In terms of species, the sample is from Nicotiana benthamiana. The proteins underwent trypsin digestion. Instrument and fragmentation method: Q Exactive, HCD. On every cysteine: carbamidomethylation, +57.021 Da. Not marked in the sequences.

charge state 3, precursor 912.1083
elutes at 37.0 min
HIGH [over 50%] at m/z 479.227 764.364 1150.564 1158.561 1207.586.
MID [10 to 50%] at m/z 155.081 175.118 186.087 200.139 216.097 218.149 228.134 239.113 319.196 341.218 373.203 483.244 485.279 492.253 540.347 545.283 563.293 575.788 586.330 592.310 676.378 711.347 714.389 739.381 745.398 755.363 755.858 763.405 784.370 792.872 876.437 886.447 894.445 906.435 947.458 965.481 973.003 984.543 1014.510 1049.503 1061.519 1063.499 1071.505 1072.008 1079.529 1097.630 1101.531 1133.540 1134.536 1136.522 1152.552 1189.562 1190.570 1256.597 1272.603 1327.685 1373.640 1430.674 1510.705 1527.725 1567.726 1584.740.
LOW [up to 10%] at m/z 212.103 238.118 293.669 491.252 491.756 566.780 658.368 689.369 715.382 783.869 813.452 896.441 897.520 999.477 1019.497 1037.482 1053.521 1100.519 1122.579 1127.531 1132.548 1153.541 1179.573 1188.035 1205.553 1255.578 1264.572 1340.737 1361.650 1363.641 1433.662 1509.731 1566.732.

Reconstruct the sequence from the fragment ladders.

With a charge of 3+, the precursor at m/z 912.1083 amounts to 2733.303 Da as a neutral molecule.

Reading from the C-terminal end, the y series starts at water plus a proton (19.018):
y2 218.149: +199.131 = a gap (could be A + K, in either order)
y3 319.196: +101.047 = T
y4 479.227: +160.031 = C(+57.02)
y5 592.310: +113.083 = L/I
y6 739.381: +147.071 = F
y7 886.447: +147.066 = F
y8 1014.510: +128.063 = Q
y9 1101.531: +87.021 = S
y10 1158.561: +57.030 = G
y11 1272.603: +114.042 = N
y12 1373.640: +101.037 = T
y13 1430.674: +57.034 = G
y14 1527.725: +97.051 = P
y15 1584.740: +57.015 = G
Last y ion to whole peptide (MH+): 1149.57 = a gap, left open

b series | from N-terminus | start H+ (1.007):
b2 239.113: +238.106 = a gap (could be H + T, in either order)
b ion 563.293: +324.180 = a gap, left open
b ion 676.378: +113.085 = L/I
b ion 763.405: +87.027 = S
b ion 894.445: +131.040 = M
b ion 965.481: +71.036 = A
b ion 1079.529: +114.048 = N
b ion 1150.564: +71.035 = A
b ion 1207.586: +57.022 = G
b ion 1361.650: +154.064 = a gap (could be G + P, in either order)

Sequence with mass gaps: <gap 238.106><gap 324.180>LSMANAGPGTNGSQFFLCT<gap 199.131>. Any L could be I.

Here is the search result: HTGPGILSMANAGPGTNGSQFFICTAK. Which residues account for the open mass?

238.106: HT, 238.107 by calculation
324.180: GPGI, 324.180 by calculation
199.131: AK, 199.132 by calculation
Calculated mass 2733.300 Da; observed 2733.303 Da.

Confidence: confident, 99%
Ion assignments:
int GP	155.08
int AN	186.09
y2-H2O	200.14
int GPG	212.10
int TN	216.10
y2	218.15
b2	239.11
y3	319.20
b8-H2O²⁺	373.20
y4	479.23
b10²⁺	483.24
b6-H2O	545.28
b6	563.29
b12-H2O²⁺	566.78
b12²⁺	575.79
y5	592.31
b7-H2O	658.37
b7	676.38
y6	739.38
b8-H2O	745.40
y14-H2O²⁺	755.36
y14-NH3²⁺	755.86
b8	763.41
y14²⁺	764.36
y15-H2O²⁺	783.87
y15-NH3²⁺	784.37
y15²⁺	792.87
b9-H2O	876.44
y7	886.45
b9	894.45
prec-NH3³⁺	906.44
b10	965.48
y8	1014.51
b11-H2O	1061.52
b22-NH3²⁺	1063.50
b22²⁺	1072.01
b11	1079.53
y9	1101.53
b12-H2O	1132.55
b12-NH3	1133.54
y22-NH3²⁺	1134.54
b12	1150.56
y10	1158.56
b13-H2O	1189.56
b13-NH3	1190.57
b13	1207.59
y11-NH3	1255.58
y11	1272.60
b15	1361.65
y12	1373.64
y13	1430.67
y14-H2O	1509.73
y14-NH3	1510.71
y14	1527.73
y15-H2O	1566.73
y15-NH3	1567.73
y15	1584.74